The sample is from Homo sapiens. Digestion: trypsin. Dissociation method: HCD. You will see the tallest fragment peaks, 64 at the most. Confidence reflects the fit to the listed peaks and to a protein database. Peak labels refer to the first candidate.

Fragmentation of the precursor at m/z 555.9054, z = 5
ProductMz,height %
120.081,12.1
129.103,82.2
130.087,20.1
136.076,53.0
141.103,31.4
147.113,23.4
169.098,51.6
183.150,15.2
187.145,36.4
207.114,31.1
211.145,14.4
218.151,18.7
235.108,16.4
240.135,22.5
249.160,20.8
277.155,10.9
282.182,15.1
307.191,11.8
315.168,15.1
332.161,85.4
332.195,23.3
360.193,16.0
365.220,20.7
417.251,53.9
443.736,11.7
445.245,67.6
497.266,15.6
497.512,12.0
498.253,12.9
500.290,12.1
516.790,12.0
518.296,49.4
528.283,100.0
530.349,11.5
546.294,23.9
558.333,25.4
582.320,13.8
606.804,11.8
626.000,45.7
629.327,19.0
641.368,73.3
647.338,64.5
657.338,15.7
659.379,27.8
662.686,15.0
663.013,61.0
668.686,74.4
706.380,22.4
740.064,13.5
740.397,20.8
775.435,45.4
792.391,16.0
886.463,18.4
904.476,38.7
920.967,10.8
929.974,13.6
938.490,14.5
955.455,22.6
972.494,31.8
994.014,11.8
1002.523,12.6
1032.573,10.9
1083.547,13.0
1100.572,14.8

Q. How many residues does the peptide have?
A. Residue count: 23.

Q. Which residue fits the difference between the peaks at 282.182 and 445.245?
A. The residue matching the gap of 163.063 is tyrosine (Y), residue mass 163.063.

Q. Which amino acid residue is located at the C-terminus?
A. The residue is lysine (K).

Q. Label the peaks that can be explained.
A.
120.081 → immonium F
129.103 → y1-H2O
130.087 → y1-NH3
136.076 → immonium Y
141.103 → int(PA-CO)
147.113 → y1
169.098 → int(PA)
183.150 → a2
207.114 → int(AY-CO)
211.145 → b2
218.151 → y2
235.108 → int(AY)
249.160 → int(YL-CO)
277.155 → int(YL)
282.182 → b3
315.168 → y3-NH3
332.161 → int(PAY)
332.195 → y3
417.251 → a4
443.736 → y8-H2O^2
445.245 → b4
497.266 → y12^3
500.290 → y5-H2O
516.790 → y9^2
518.296 → y5
546.294 → int(PAYLT)
558.333 → b5
582.320 → y14^3
626.000 → y15^3
629.327 → y6-H2O
641.368 → b6-H2O
647.338 → y6
659.379 → b6
668.686 → y16^3
706.380 → y17^3
740.064 → y18^3
740.397 → y18^3+i
775.435 → y7
886.463 → y8-H2O
904.476 → y8
929.974 → y15-NH3^2
938.490 → y15^2
994.014 → y16-NH3^2
1002.523 → y16^2
1032.573 → y9

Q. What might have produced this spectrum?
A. LPAYLTIQMVRFFYKEKESVNAK, probability 0.99

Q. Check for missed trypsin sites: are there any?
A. 3 in total, after R11, K15 and K17.

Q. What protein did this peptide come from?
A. Ubiquitin carboxyl-terminal hydrolase 14 (USP14, P54578), residues 320 to 342.

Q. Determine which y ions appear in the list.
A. y1, y2, y3, y5, y6, y7, y8, y9, y12, y14, y15, y16, y17 and y18.

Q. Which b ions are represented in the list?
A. b2, b3, b4, b5 and b6.